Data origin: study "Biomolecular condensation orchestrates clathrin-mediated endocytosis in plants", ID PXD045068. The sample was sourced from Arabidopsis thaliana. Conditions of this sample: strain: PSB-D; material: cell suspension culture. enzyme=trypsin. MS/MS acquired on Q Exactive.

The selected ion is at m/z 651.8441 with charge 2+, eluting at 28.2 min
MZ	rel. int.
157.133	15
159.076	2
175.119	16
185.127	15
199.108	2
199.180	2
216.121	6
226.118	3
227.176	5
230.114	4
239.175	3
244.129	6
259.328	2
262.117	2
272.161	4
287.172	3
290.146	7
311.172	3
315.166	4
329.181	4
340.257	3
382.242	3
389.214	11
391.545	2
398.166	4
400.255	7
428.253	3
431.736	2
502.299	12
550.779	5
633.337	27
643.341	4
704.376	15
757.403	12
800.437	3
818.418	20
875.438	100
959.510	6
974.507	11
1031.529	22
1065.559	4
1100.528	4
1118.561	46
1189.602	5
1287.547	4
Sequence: LASGVGNAMIVDR (99%)
Error: -1.9 ppm
Matched intensity: 81%
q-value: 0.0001
Peak assignments: 157.133: a2, 159.076: internal AS, 175.119: y1, 185.127: b2, 226.118: internal SGV-H2O, 244.129: internal SGV, 272.161: b3, 290.146: y2, 311.172: b4-H2O, 315.166: internal ASGV, 329.181: b4, 389.214: y3, 400.255: a5, 428.253: b5, 502.299: y4, 550.779: y11-H2O^2+, 633.337: y5, 704.376: y6, 818.418: y7, 875.438: y8, 974.507: y9, 1031.529: y10, 1118.561: y11, 1189.602: y12